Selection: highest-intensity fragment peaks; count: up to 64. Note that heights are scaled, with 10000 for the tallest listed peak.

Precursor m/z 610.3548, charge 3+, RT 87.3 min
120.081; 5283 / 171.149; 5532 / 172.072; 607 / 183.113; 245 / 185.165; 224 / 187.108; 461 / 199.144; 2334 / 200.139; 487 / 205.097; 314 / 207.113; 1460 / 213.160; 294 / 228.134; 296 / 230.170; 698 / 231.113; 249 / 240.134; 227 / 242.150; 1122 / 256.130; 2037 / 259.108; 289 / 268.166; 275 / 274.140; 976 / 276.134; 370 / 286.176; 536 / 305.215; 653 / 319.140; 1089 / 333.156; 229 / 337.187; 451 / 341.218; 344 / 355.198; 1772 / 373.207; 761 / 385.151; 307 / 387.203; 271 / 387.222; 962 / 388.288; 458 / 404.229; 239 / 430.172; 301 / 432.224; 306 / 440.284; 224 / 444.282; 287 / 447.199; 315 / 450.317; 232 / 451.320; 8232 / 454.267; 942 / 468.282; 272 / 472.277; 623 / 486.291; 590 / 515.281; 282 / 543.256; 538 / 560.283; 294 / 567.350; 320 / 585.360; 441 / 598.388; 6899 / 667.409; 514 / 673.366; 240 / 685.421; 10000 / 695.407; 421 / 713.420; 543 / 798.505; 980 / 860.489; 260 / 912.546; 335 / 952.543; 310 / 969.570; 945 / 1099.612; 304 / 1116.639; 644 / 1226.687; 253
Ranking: {"VVSSVLQFGNISFK(+304.21)": "very strong, 99%"}
Modifications: a TMTpro tag on K14
Elemental formula: C79[13C]7H138N18[15N]2O23
Monoisotopic mass: 1828.0419 Da
Precursor error: +0.4 ppm
Explained intensity: 89%
Precursor neutral mass: 1828.043 Da
Order not fixed by the main ion series: none
Fragment annotation: 120.081: F immonium; 171.149: a2; 172.072: GN internal; 185.165: VL-CO internal; 187.108: VS internal; 199.144: b2; 200.139: NI-CO internal; 205.097: FG internal; 213.160: VL internal; 228.134: NI internal; 242.150: LQ internal; 256.130: VSS-H2O internal; 268.166: b3-H2O; 274.140: VSS internal; 276.134: QF internal; 286.176: b3; 305.215: tag ion; 319.140: FGN internal; 333.156: QFG internal; 341.218: VLQ internal; 355.198: b4-H2O; 373.207: b4; 387.222: SSVL internal; 432.224: FGNI internal; 444.282: a5; 447.199: QFGN internal; 451.320: y1; 454.267: b5-H2O; 472.277: b5; 567.350: b6-H2O; 585.360: b6; 598.388: y2; 667.409: y3-H2O; 685.421: y3; 695.407: b7-H2O; 713.420: b7; 798.505: y4; 860.489: b8; 912.546: y5; 952.543: y6-NH3; 969.570: y6; 1099.612: y7-NH3; 1116.639: y7; 1226.687: y8-H2O

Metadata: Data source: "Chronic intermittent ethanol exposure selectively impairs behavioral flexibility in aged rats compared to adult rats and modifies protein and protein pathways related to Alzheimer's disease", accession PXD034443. This sample is of Rattus norvegicus origin. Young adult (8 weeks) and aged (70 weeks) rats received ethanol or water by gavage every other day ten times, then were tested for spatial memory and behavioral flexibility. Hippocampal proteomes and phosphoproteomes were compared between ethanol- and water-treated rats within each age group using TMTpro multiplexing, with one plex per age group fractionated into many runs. Sample details: material: hippocampus; time: young adult (8 weeks old at start); tmt mix: ethanol gavage and water gavage rats; fraction: 19. Proteolytic enzyme: trypsin. Measurements were performed with Q Exactive HF as the instrument.